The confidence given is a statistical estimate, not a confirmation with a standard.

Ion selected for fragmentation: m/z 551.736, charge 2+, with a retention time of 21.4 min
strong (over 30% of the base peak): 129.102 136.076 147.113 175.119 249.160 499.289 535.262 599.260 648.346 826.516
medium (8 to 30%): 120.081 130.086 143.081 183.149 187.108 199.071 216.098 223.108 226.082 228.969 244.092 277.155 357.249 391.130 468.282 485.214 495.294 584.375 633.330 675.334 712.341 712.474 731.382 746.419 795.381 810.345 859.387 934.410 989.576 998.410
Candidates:
#1 NEM(+15.99)INYM(+15.99)R, 99%
Modifications: oxidation on M3 and oxidation on M7 | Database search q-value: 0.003
What each peak is: 136.076 = immonium Y, 175.119 = y1, 216.098 = a2, 226.082 = b2-H2O, 244.092 = b2, 391.130 = b3, 485.214 = y3, 535.262 = y4-CH4SO, 599.260 = y4, 648.346 = y5-CH4SO, 712.341 = y5, 795.381 = y6-CH4SO, 859.387 = y6

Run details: Conditions of this sample: organism: Metallosphaera javensis and Candidatus Micrarchaeota ARM-1; material: whole cells; treatment: co-culture with symbiont ARM-1. Protease for the digest: trypsin. MS/MS on Orbitrap Exploris 480, fragmentation by HCD.